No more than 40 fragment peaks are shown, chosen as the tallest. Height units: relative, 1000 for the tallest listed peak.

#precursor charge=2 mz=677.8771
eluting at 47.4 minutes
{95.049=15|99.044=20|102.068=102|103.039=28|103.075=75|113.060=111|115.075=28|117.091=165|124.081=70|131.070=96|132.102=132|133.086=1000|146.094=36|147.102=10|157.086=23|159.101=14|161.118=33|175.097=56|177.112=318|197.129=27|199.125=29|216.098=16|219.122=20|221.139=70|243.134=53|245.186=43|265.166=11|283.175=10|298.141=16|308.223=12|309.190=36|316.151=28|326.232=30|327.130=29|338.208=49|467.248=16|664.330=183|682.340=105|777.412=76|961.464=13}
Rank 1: (-17.03)-QILENTIDSLIL (0.90)
Calculated monoisotopic mass: 1353.7391 Da
Mass error: +0.4 ppm
Explained intensity: 20%
Bonds covered: 5 of 11
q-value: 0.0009
Precursor neutral mass: 1353.740 Da
Annotation:
132.102 y1
245.186 y2
338.208 b3
467.248 b4
682.340 b6
664.330 b6-H2O
777.412 b7-H2O
197.129 a2

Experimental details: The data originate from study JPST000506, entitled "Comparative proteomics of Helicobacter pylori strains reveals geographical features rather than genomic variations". The sample: organism: Helicobacter pylori. Digested with trypsin.